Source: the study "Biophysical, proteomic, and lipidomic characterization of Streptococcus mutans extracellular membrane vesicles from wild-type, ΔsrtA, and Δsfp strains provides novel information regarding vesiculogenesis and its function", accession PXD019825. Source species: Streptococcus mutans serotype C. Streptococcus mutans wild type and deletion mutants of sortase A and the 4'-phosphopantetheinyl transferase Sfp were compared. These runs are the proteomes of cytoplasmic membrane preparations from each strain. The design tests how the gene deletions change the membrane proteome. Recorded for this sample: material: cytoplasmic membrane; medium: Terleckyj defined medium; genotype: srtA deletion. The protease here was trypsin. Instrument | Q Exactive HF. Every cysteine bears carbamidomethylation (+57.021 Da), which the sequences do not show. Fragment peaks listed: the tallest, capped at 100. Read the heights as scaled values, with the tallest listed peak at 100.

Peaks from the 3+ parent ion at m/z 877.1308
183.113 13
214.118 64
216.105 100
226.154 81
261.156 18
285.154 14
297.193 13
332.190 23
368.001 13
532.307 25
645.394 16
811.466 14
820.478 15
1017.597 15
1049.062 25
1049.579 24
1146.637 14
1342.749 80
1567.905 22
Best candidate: GVGATM[+15.9949]TEVEAPKPVETTGIISIANK
How sure: 0.90
PTMs: oxidation on M6 | Calculated monoisotopic mass: 2628.3680 Da | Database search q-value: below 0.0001 | Neutral mass: 2628.371 Da | Residues whose order the peaks leave open: G1-G3, T5-M6, T7-A11, P12-K13, P14-V15, T17-I20, S22-I23, N25-K26
Ion assignments:
214.118: b3
226.154: int. PK
261.156: y2
285.154: b4
297.193: int. APK
332.190: y3
532.307: y5
645.394: y6
811.466: y16-NH3(2+)
1017.597: y10
1049.062: y20(2+)
1146.637: y11
1342.749: y13
1567.905: y15